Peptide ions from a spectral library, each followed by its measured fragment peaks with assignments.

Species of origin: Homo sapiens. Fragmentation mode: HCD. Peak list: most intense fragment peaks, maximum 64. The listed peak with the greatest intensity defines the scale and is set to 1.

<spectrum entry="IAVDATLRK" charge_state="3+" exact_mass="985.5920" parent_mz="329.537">
<moz>111.044 129.055 129.102 130.086 143.118 147.113 157.133 159.076 169.097 171.112 174.992 175.119 176.989 183.113 185.128 187.071 187.108 201.123 211.107 213.991 215.102 229.118 252.996 256.002 259.177 284.009 284.992 285.689 286.139 288.202 294.694 299.008 303.214 319.976 343.202 352.207 389.248 392.736 399.222 401.742 416.298 428.255 437.260 442.274 460.287 517.345 557.305 570.370 571.363 575.314 588.381 656.373 685.399 686.392 703.408 802.476 803.479</moz>
<i>0.03 0.03 0.04 0.02 0.60 0.04 0.16 0.03 0.03 0.21 0.10 0.03 0.05 0.01 0.10 0.02 0.06 0.06 0.02 0.01 0.10 0.07 0.02 0.02 0.04 0.13 0.02 0.03 0.12 0.02 0.08 0.02 0.03 0.03 0.02 0.17 0.04 0.04 0.02 0.21 0.10 0.02 0.24 0.02 0.08 0.21 0.05 0.03 0.02 0.17 0.36 0.02 0.07 0.05 1.00 0.02 0.02</i>
<assignment>"" "" "y1-H2O" "y1-NH3" "internal AV-CO" "y1" "a2" "internal DA-CO" "" "internal AV" "" "" "" "" "b2" "internal DA" "internal VD-CO" "" "" "" "internal VD" "" "" "" "y4^2" "" "" "y5-H2O^2" "internal AVD" "" "y5^2" "" "y2" "" "y6-H2O^2" "y6^2" "" "y7-H2O^2" "b4" "y7^2" "y3" "y8-H2O^2" "y8^2" "internal ATLR" "" "y4" "" "y5-H2O" "" "" "y5" "" "y6-H2O" "" "y6" "y7" ""</assignment>
</spectrum>
P(correct): 0.99